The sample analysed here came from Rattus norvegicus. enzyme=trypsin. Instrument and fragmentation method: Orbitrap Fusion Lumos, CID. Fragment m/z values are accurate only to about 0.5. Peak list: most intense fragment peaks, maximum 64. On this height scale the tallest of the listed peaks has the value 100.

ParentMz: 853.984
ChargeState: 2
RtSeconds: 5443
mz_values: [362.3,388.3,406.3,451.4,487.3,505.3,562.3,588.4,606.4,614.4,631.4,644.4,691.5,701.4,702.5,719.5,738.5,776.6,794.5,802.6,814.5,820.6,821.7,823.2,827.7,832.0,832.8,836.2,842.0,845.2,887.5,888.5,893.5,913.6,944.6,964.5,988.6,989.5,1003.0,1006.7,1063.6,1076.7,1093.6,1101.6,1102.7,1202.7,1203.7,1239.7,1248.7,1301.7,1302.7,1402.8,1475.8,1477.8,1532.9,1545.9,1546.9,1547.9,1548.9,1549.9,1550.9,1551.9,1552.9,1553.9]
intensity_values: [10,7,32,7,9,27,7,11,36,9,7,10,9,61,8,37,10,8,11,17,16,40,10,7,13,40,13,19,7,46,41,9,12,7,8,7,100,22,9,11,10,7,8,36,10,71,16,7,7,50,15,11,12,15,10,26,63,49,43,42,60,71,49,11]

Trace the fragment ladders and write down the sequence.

The neutral mass calculated from the precursor m/z 853.984 and charge 2+ is 1705.953 Da.

Here is the y series, read from the C-terminus and starting from water plus a proton (19.018):
y(n) 644.4: +625.4 = a gap of unknown composition
y(n) 701.4: +57.0 = G
y(n) 887.5: +186.1 = W
y(n) 988.6: +101.1 = T
y(n) 1101.6: +113.0 = L/I
y(n) 1202.7: +101.1 = T
y(n) 1301.7: +99.0 = V
Spacing between the final y ion and MH+: 405.3 = T with the terminal +304.21

b series | from N-terminus | start H+ (1.007):
b1 406.3: +405.3 = T with the terminal +304.21
b2 505.3: +99.0 = V
b3 606.4: +101.1 = T
b4 719.5: +113.1 = L/I
b5 820.6: +101.1 = T
b6 1006.7: +186.1 = W
b7 1063.6: +56.9 = G
b9 1248.7: +185.1 = a gap that could be A + N, or G + Q
b11 1475.8: +227.1 = a gap that could be A + R, or L/I + N, or Q + V
b12 1532.9: +57.1 = G
MH+ minus water minus the last b ion: 156.1 = R

Reading, N- to C-terminus: [+304.2071]-TVTLTWG[185.1 Da][227.1 Da]GR (unresolved stretches are given as masses). Leu and Ile weigh the same, so both are written L.

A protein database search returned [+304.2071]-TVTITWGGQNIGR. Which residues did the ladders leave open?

185.1 = GQ (calculated 185.080)
227.1 = NI (calculated 227.127)
Whole peptide: calculated 1705.944 Da, measured 1705.953.

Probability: 99%
Annotation:
644.4,y6
701.4,y7
887.5,y8
988.6,y9
1101.6,y10
1202.7,y11
1301.7,y12
406.3,b1
505.3,b2
606.4,b3
719.5,b4
820.6,b5
1006.7,b6
1063.6,b7
1248.7,b9
1475.8,b11
1532.9,b12
487.3,b2-H2O
588.4,b3-H2O
802.6,b5-H2O
691.5,a4
845.2,precursor-H2O^2
702.5,y7 M+1
821.7,b5 M+1
888.5,y8 M+1
989.5,y9 M+1
1102.7,y10 M+1
1203.7,y11 M+1
1302.7,y12 M+1